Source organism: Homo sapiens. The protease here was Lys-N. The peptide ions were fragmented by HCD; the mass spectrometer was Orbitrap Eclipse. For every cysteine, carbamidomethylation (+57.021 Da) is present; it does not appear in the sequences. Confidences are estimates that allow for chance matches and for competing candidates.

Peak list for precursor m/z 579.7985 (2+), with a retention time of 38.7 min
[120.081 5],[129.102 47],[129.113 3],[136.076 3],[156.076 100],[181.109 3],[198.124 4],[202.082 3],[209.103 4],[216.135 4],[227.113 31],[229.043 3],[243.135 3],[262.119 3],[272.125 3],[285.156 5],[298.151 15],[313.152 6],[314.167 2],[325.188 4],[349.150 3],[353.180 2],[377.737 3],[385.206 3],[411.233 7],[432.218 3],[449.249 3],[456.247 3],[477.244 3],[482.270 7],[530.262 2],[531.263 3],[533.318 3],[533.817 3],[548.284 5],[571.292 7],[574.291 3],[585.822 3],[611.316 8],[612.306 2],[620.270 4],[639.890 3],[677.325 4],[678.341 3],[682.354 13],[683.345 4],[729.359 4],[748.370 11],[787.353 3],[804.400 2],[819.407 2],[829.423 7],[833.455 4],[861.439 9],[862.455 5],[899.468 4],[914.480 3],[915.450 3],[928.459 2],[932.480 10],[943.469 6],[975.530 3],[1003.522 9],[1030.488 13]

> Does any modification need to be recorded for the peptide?
No, nothing to report.

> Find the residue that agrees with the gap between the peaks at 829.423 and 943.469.
It works out to 114.046, which fits asparagine (N) (residue mass 114.043).

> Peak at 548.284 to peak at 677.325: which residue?
The difference is 129.041, which corresponds to glutamate (E), residue mass 129.043.

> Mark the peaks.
{"Imm-F": 120.081, "y1": 156.076, "b2-H2O": 198.124, "internal SN": 202.082, "y2-H2O": 209.103, "b2": 216.135, "y2": 227.113, "internal NF": 262.119, "internal AEA": 272.125, "y3": 298.151, "b3-NH3": 313.152, "internal SNF": 349.150, "internal AEAL": 385.206, "y4": 411.233, "a4": 449.249, "b4": 477.244, "y5": 482.270, "b5-H2O": 530.262, "b5-NH3": 531.263, "b5": 548.284, "prec-NH3^2": 571.292, "y6": 611.316, "b6": 677.325, "y7": 682.354, "b7": 748.370, "y8": 829.423, "a8": 833.455, "b8": 861.439, "b9-H2O": 914.480, "b9-NH3": 915.450, "b9": 932.480, "y9": 943.469, "a10": 975.530, "b10": 1003.522, "y10": 1030.488}

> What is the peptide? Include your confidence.
  KSNFAEALAAH | 0.99

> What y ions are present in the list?
y1, y2, y3, y4, y5, y6, y7, y8, y9 and y10.

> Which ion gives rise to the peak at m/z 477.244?
Assignment for m/z 477.244: b4, i.e. the first 4 residues (KSNF), charge 1+.

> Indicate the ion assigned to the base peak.
At m/z 156.076: y1, corresponding to the last residue (H), charge 1+.

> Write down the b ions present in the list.
b2, b4, b5, b6, b7, b8, b9 and b10.